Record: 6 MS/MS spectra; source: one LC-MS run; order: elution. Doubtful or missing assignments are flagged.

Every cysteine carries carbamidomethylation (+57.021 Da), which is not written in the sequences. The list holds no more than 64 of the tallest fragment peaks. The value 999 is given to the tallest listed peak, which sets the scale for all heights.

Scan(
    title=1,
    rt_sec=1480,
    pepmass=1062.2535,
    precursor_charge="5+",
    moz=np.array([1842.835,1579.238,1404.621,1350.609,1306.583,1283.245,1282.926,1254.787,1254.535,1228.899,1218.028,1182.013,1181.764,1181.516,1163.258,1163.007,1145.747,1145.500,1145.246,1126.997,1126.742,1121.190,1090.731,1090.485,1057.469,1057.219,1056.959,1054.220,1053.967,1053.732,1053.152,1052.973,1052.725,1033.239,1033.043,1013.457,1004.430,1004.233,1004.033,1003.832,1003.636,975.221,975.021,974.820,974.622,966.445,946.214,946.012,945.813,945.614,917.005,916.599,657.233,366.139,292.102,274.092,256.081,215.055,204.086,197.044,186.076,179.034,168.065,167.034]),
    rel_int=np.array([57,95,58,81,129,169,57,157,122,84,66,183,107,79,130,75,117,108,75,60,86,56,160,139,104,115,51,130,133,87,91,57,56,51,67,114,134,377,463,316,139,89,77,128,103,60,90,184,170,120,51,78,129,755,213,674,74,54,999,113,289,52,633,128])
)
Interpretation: unidentified

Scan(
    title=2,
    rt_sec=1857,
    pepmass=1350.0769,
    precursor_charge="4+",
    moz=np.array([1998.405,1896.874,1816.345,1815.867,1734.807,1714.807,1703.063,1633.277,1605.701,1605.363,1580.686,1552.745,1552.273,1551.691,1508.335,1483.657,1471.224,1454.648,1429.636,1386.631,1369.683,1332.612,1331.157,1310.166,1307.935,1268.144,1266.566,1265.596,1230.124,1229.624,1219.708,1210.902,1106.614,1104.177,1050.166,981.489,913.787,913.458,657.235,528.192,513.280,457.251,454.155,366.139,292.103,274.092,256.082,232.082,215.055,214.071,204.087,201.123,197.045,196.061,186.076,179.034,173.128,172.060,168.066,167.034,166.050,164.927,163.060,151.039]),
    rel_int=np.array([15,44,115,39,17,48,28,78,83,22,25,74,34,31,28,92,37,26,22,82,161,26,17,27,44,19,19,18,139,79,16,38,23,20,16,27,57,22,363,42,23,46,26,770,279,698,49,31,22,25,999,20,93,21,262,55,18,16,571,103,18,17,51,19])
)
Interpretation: unidentified

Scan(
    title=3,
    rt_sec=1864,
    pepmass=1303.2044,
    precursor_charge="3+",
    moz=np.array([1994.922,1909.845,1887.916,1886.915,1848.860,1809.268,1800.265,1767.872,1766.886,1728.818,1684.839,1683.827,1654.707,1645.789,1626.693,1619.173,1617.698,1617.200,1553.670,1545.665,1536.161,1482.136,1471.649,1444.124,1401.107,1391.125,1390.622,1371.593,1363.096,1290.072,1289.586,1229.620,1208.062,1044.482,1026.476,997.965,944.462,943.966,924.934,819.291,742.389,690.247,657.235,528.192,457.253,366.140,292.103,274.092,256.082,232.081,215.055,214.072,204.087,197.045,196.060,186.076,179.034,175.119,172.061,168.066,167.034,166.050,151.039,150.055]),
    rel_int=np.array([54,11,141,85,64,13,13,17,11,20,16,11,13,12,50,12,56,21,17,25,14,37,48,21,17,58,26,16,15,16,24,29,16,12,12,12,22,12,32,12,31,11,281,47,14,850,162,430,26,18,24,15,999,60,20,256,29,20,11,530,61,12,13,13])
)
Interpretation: unassigned

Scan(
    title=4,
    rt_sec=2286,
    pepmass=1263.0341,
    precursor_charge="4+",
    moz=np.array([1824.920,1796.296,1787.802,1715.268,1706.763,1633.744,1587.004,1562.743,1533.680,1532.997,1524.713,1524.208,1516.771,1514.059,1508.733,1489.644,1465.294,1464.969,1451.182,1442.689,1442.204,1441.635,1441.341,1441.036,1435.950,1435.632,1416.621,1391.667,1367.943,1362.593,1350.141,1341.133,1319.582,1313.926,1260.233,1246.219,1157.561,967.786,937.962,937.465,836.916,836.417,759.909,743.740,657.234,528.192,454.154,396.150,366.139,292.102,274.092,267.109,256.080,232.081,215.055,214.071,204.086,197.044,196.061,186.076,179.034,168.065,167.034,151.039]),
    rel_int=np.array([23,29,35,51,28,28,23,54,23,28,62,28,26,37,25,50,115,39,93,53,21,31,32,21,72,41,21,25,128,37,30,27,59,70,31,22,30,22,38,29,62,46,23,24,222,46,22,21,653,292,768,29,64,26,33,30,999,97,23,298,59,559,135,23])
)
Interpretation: no reliable match

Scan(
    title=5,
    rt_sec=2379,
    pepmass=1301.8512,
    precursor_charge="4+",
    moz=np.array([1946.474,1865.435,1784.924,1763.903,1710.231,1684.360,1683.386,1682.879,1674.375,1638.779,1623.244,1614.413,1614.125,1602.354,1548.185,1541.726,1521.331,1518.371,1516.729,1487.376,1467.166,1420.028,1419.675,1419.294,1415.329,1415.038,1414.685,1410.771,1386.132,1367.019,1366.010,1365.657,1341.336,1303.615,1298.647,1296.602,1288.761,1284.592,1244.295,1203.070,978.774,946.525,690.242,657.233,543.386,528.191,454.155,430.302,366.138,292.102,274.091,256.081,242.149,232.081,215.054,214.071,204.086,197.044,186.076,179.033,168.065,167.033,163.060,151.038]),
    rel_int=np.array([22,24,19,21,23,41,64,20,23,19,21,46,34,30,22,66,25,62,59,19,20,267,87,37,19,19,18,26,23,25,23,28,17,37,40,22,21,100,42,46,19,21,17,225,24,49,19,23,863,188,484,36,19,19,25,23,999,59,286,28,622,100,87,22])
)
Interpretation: unidentified

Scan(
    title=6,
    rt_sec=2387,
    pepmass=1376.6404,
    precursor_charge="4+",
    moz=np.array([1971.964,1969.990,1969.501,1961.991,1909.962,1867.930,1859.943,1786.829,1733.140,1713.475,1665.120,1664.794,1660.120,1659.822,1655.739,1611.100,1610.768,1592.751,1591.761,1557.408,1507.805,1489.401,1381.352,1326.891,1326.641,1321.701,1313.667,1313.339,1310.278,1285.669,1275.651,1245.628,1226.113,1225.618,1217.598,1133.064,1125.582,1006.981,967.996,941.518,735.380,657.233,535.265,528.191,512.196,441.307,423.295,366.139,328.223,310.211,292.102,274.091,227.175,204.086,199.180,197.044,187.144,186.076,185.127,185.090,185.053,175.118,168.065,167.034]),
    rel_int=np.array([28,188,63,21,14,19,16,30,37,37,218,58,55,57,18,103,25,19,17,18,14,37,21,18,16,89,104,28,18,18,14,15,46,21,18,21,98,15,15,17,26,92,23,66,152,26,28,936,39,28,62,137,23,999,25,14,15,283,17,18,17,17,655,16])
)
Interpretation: IITILEEEMNVSVCGLYTYGKPVPGHVTVSICR carrying about 1769 Da of N-glycan of unsettled composition, probable, 90%
Assignments:
mz,ion
168.07,ox HexNAc-2H2O
175.12,y1
186.08,ox HexNAc-H2O
199.18,a2
204.09,ox HexNAc
227.18,b2
310.21,b3-18
328.22,b3
366.14,ox HexHexNAc
423.30,b4-18
441.31,b4
512.20,ox HexHexNAcFuc
528.19,ox Hex2HexNAc
535.27,y4
735.38,y6
941.52,b8
1125.58,y10
1225.62,y22(2+)
1226.11,y22(2+) 13C
1245.63,Y0(3+)
1285.67,b11
1313.34,Y1(3+)
1313.67,Y1(3+) 13C
1321.70,y12
1969.50,Y1(2+)
1969.99,Y1(2+) 13C

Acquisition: The proteins underwent trypsin digestion. How were the ions fragmented? By HCD.